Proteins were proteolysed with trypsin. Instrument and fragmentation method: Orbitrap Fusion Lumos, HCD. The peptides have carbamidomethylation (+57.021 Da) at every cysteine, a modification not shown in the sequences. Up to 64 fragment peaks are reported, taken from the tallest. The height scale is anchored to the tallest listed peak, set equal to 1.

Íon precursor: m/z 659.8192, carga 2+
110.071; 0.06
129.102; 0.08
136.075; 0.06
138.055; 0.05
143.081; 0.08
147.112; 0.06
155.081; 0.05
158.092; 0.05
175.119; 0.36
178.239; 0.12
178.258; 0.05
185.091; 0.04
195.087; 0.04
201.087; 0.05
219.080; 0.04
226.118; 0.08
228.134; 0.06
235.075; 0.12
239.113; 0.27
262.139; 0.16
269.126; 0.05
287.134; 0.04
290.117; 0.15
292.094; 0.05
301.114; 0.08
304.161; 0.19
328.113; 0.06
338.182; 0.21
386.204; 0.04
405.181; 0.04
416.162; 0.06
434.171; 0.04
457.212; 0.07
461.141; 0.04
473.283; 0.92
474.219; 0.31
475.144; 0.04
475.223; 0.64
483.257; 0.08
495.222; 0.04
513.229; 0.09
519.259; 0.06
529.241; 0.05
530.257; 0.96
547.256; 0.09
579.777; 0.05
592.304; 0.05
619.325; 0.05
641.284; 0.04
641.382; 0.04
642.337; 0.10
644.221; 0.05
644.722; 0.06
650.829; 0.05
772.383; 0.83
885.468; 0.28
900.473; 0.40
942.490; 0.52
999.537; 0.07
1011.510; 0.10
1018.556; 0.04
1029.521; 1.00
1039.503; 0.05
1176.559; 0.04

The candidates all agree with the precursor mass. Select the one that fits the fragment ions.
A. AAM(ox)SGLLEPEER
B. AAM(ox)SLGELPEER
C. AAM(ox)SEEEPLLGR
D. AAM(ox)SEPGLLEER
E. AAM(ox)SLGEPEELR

Option A, AAM(ox)SGLLEPEER. Series b and y, matched ions: 12 for A, 10 for B, 6 for C, 7 for D and 8 for E.

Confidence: 0.99
Peak labels: y9 at 1029.521, y4 at 530.257, y6 at 772.383, y8 at 942.490, y1 at 175.119, y7 at 885.468, y2 at 304.161, b3 at 290.117, int M(ox)S at 235.075, y9-H2O at 1011.510, b6 at 547.256, y4-NH3 at 513.229, b6-CH4SO at 483.257, b3-CH4SO at 226.118, b2 at 143.081, a6 at 519.259, b5-H2O at 416.162, b6-H2O at 529.241, y1-NH3 at 158.092, y10-H2O^2+ at 579.777, int M(ox)SG at 292.094, int M(ox)SGL at 405.181, y2-NH3 at 287.134, b5 at 434.171, y5-H2O at 641.284, int AM(ox) at 219.080, y10 at 1176.559